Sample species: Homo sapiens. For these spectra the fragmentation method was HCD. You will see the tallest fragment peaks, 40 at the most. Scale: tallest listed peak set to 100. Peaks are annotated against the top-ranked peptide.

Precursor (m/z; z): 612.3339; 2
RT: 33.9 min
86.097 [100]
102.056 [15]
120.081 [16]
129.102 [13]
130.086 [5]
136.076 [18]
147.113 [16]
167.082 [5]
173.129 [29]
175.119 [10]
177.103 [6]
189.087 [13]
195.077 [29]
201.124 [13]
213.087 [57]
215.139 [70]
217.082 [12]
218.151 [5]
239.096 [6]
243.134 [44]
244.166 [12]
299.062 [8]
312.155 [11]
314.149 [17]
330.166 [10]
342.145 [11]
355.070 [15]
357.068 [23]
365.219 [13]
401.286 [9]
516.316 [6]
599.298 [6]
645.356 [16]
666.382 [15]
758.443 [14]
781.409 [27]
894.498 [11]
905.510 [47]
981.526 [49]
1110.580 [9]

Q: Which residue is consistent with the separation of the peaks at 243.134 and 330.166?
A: The gap comes to 87.032. The residue that fits is serine (S), residue mass 87.032.

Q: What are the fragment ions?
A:
mz,ion
147.113,y1 +K
218.151,y2 +A
365.219,y3 +F
666.382,y6 +TSL
781.409,y7 +D
894.498,y8 +L
981.526,y9 +S
1110.580,y10 +E
243.134,b2 +LE
330.166,b3 +S
129.102,y1-H2O
130.086,y1-NH3
201.124,y2-NH3
312.155,b3-H2O
215.139,a2
189.087,internal TS
217.082,internal ES
86.097,L/I immonium
102.056,E immonium
120.081,F immonium

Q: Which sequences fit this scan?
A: LESLDTSLFAK (0.90)

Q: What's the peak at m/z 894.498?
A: m/z 894.498 is labelled y8, which refers to the last 8 residues (LDTSLFAK), charge 1+.

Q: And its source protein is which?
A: Splicing factor 3A subunit 3 (SF3A3, Q12874), residues 293 to 303.